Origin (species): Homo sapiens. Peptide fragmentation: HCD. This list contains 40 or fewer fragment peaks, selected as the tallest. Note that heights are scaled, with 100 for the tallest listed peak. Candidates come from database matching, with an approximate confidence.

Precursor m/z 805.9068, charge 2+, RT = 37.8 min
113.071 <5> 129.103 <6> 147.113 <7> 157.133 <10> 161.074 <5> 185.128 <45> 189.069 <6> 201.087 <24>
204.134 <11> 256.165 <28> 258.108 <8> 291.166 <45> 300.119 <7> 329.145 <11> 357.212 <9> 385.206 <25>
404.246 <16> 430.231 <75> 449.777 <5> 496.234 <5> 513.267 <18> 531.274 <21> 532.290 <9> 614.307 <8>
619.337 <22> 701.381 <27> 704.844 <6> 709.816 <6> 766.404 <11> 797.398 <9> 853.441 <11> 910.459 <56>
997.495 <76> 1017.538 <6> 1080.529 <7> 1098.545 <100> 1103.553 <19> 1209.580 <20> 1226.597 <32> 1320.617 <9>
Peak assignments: 1098.545 is y11+, 997.495 is y10+, 910.459 is y9+, 291.166 is y3+, 185.128 is b2+, 1226.597 is y12+, 256.165 is b3+, 385.206 is b4+, 201.087 is AE internal, 619.337 is y6+, 1209.580 is y12-NH3+, 513.267 is b5+, 404.246 is y4+, 853.441 is y8+, 329.145 is AEQ internal, 766.404 is y7+, 204.134 is y2+, 157.133 is a2+, 357.212 is a4+, 797.398 is prec-NH3++, 258.108 is EQ internal, 614.307 is b6+, 1080.529 is y11-H2O+, 147.113 is y1+, 704.844 is y14-H2O++, 129.103 is y1-H2O+, 496.234 is b5-NH3+
Sequence: LAAEQTSGSFSQLSGK (secure, 99%)
Molecular formula: C68H111N19O26
Calculated mass: 1609.7948 Da
Explained intensity: 76%
Precursor neutral mass: 1609.799 Da
Order not shown by the fragments: L1-A2, S11-Q12